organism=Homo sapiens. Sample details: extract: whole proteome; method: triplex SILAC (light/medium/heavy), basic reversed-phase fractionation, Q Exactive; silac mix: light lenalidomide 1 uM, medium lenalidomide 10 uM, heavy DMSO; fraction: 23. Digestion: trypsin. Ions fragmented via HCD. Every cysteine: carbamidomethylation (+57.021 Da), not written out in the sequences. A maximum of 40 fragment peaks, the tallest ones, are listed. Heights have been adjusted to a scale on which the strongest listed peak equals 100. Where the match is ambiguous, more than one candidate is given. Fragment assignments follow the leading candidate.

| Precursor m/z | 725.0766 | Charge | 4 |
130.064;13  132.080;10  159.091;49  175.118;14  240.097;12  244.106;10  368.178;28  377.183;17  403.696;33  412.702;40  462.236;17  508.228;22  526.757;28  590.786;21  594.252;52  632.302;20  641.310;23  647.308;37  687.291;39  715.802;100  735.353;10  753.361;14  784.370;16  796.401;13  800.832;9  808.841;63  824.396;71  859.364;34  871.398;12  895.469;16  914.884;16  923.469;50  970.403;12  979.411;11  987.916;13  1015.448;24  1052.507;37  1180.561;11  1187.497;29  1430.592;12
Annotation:
imm(W) 159.091
y1 175.118
internal WG 244.106
b7-H2O 2+ 368.178
b7 2+ 377.183
b8-H2O 2+ 403.696
b8 2+ 412.702
b9 2+ 462.236
y10 2+ 508.228
b10 2+ 526.757
b11 2+ 590.786
y12 2+ 594.252
b12-H2O 2+ 632.302
b12 2+ 641.310
y6 647.308
y13 2+ 687.291
y14 2+ 715.802
b7-H2O 735.353
b7 753.361
y7 784.370
a8 796.401
y15 2+ 808.841
b8 824.396
y16 2+ 859.364
y8 871.398
a9 895.469
y17-NH3 2+ 914.884
b9 923.469
y18 2+ 987.916
y10 1015.448
b10 1052.507
b11 1180.561
y12 1187.497
y14 1430.592
Suggested sequence: RHEVGSSAVEQTWGWGDGSSHGSQAER
Probability: 0.99
Chemical formula: C120H177N41O44
Monoisotopic mass: 2896.2873 Da
Bond coverage: 14 of 26
Order not shown by the fragments: R1-S7, G16-D17, G18-S19, G22-E26